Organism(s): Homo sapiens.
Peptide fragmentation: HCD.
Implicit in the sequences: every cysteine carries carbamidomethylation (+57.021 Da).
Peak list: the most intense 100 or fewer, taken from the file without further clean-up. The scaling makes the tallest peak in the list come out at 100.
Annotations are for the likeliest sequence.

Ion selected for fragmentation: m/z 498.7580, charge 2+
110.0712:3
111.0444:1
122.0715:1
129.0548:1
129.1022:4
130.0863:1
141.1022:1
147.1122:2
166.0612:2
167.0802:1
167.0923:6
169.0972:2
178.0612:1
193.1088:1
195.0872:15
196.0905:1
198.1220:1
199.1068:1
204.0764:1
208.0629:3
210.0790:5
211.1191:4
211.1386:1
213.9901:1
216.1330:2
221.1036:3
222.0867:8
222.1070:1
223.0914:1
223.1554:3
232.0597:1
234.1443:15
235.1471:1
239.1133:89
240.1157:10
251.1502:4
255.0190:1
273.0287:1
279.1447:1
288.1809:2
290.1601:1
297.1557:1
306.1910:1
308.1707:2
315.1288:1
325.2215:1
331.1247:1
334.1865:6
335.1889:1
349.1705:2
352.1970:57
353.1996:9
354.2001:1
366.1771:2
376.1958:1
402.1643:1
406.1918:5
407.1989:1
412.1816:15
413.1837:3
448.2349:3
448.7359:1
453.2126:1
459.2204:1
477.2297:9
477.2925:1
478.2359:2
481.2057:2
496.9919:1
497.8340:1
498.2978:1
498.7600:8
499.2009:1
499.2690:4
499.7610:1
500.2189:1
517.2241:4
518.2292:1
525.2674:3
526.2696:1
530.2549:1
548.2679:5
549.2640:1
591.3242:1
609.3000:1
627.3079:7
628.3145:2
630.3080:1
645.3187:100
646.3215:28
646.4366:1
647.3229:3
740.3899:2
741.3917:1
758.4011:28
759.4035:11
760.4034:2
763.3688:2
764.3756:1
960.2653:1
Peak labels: y1 at 147.1122, y2 at 234.1443, y3 at 349.1705, y4 at 406.1918, y5 at 477.2297, y6 at 548.2679, y7 at 645.3187, y8 at 758.4011, y9 2+ at 448.2349, b2 at 239.1133, b3 at 352.1970, b6 at 591.3242, b8 at 763.3688, y1-H2O at 129.1022, y1-NH3 at 130.0863, y2-H2O at 216.1330, y5-H2O at 459.2204, y6-H2O at 530.2549, y7-H2O at 627.3079, y8-H2O at 740.3899, b2-H2O at 221.1036, b3-H2O at 334.1865, a2 at 211.1191, prec 2+ at 498.7600, internal PA-CO at 141.1022, internal PA at 169.0972, internal HI-CO at 223.1554, internal HI at 251.1502, internal PAAG at 297.1557, internal AAGD at 315.1288, internal AGDS at 331.1247, internal PAAGD at 412.1816, immonium H at 110.0712, b2-H2O 13C at 222.1070, y2 13C at 235.1471, b2 13C at 240.1157, b3-H2O 13C at 335.1889, b3 13C at 353.1996, b3 13C2 at 354.2001, y4 13C at 407.1989, internal PAAGD 13C at 413.1837, y9 2+ 13C at 448.7359, y5 13C at 478.2359, y7-H2O 13C at 628.3145, y7 13C at 646.3215, y7 13C2 at 647.3229, y8-H2O 13C at 741.3917, y8 13C at 759.4035, y8 13C2 at 760.4034, b8 13C at 764.3756
Top candidate: THIPAAGDSK (0.99)
Modified residues: none | Chemical formula: C42H69N13O15 | Calculated monoisotopic mass: 995.5036 Da | Backbone bonds with an ion: 9 of 9 | Source protein: Band 4.1-like protein 5 (EPB41L5, Q9HCM4) | Residues: 31-40 | Species: Homo sapiens | Precursor neutral mass: 995.501 Da | Order not shown by the fragments: none